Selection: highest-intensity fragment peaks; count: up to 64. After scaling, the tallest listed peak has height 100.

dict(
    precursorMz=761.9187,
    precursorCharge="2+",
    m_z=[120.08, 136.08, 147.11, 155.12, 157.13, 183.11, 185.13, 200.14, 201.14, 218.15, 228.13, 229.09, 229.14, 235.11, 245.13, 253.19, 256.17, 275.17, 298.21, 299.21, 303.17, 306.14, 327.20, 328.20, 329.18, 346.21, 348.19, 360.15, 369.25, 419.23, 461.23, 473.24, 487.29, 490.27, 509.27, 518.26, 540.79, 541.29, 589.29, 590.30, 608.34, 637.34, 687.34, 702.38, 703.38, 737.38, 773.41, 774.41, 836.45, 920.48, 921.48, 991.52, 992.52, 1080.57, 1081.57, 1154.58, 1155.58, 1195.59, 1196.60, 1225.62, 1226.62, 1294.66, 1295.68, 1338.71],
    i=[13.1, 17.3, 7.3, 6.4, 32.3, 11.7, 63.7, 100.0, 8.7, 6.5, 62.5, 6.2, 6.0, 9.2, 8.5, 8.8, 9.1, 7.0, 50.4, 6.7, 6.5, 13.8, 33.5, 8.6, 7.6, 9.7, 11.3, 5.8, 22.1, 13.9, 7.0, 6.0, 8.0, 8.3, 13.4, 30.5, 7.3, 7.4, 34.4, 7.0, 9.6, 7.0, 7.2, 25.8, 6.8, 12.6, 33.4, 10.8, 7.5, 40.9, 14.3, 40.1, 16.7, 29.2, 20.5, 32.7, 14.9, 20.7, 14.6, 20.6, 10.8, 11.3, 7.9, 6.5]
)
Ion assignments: {"y1": 147.11, "y8": 991.52, "y10": 1225.62, "y11": 1338.71, "b2": 185.13, "b3": 298.21, "b4": 461.23, "b7": 773.41, "b10": 1080.57, "y2-NH3": 245.13, "y8-H2O++": 487.29, "a2": 157.13, "imm(Y)": 136.08, "b7 13C": 774.41, "y8 13C": 992.52, "b10 13C": 1081.57, "y10 13C": 1226.62}
Putative IDs: {"AILYAKLPLPT[+79.9663]DK": 0.55}
Precursor neutral mass: 1521.823 Da

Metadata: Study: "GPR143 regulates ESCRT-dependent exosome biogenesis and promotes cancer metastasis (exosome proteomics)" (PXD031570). The sample was taken from Homo sapiens. Recorded for this sample: strain: MCF7; material: exosomes. What were the spectra measured on? Q Exactive. Low-resolution MS/MS; allow 0.5 m/z on fragment masses.